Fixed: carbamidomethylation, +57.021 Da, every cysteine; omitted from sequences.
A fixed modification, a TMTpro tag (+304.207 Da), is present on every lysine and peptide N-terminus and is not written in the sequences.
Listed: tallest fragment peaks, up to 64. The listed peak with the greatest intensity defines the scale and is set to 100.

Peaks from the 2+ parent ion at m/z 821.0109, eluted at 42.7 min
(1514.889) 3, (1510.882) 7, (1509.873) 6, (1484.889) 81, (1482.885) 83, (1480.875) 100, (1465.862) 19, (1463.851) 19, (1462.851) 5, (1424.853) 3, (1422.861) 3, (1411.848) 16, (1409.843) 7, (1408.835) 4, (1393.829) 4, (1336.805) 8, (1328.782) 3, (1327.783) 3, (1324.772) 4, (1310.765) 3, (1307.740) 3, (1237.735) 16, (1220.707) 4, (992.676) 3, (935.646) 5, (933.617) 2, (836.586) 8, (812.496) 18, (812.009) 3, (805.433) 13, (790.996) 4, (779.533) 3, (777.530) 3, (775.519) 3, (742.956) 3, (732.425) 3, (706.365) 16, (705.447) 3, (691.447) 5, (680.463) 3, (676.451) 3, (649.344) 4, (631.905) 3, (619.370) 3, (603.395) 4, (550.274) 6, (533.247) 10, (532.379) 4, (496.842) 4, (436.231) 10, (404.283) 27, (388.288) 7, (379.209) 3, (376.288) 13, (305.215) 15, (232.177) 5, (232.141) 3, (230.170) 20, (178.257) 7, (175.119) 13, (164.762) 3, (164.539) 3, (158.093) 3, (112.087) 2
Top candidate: VKVGVNGFGR, probability 0.99
Formula: C62[13C]14H127N17[15N]4O18
Matched intensity: 31%
Cleavages seen: 9 of 9
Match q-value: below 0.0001
Measured neutral mass: 1640.007 Da
Order taken from the database: none
Ion assignments: 175.12 y1, 232.14 y2, 379.21 y3, 436.23 y4, 550.27 y5, 649.34 y6, 706.37 y7, 805.43 y8, 1237.74 y9, 619.37 y9 2+, 404.28 b1, 836.59 b2, 935.65 b3, 992.68 b4, 603.40 b6 2+, 631.91 b7 2+, 705.45 b8 2+, 158.09 y1-NH3, 533.25 y5-NH3, 1220.71 y9-NH3, 376.29 a1, 812.01 precursor-H2O 2+, 812.50 precursor-NH3 2+, 112.09 imm. R-NH3, 305.22 cleaved tag

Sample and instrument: The sample analysed here came from Mus musculus. The digest was prepared with trypsin. The instrument was Orbitrap Fusion Lumos, and the fragmentation method was HCD.